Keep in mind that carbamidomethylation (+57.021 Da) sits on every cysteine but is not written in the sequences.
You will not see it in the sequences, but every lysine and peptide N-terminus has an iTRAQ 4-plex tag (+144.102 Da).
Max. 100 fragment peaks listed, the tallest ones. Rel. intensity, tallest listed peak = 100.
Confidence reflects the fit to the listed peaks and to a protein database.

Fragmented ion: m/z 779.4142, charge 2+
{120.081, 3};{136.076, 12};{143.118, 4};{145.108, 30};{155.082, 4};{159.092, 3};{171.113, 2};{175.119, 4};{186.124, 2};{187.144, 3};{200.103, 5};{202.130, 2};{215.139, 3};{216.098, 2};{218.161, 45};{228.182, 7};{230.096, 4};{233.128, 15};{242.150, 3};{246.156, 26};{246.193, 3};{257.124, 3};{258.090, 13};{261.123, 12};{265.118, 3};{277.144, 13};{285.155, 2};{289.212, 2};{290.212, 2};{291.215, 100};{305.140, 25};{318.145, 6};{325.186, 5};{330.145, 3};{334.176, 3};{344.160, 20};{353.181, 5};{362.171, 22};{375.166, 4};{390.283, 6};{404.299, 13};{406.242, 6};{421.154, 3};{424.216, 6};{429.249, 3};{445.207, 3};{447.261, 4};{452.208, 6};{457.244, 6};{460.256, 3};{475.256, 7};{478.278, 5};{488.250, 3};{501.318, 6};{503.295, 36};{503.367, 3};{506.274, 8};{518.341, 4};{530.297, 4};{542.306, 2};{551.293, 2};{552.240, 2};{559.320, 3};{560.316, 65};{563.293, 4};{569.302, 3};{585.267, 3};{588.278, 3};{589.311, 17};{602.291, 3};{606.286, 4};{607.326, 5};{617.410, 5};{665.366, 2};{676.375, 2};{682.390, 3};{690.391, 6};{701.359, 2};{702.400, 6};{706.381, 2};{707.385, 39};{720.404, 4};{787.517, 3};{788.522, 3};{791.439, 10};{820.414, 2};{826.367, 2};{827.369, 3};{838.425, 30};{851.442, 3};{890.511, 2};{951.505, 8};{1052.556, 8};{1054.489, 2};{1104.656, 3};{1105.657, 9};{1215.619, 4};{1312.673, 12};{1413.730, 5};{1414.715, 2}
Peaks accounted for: 120.08 (Imm-F); 136.08 (Imm-Y); 145.11 (tag ion); 155.08 (internal GP); 187.14 (internal TI-CO); 215.14 (internal TI); 218.16 (a1); 233.13 (internal PY-CO); 246.16 (b1); 261.12 (internal PY); 265.12 (internal YT); 291.22 (y1); 344.16 (internal PYT-H2O); 362.17 (internal PYT); 406.24 (y2); 475.26 (internal PYTI); 478.28 (a3); 503.30 (y3); 506.27 (b3); 542.31 (y4-H2O); 560.32 (y4); 589.31 (b4-H2O); 607.33 (b4); 702.40 (b5-H2O); 707.39 (y5); 720.40 (b5); 820.41 (y6-H2O); 838.43 (y6); 851.44 (b6); 951.51 (y7); 1052.56 (y8); 1215.62 (y9); 1312.67 (y10)
What it could be:
1. TPYTIMFGPDK: 99%
PTMs: only the fixed ones
Calculated mass: 1556.8152 Da
Error: -0.9 ppm
Matched intensity: 66%
Bond coverage: 10 of 10
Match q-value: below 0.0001
Protein's organism: Mus musculus
Measured neutral mass: 1556.814 Da
Order taken from the database: none

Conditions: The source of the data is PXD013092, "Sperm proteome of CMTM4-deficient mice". Sample: Mus musculus. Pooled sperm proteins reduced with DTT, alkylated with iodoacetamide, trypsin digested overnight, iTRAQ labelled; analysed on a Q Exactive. The peptides result from digestion with trypsin. What were the spectra measured on? Q Exactive.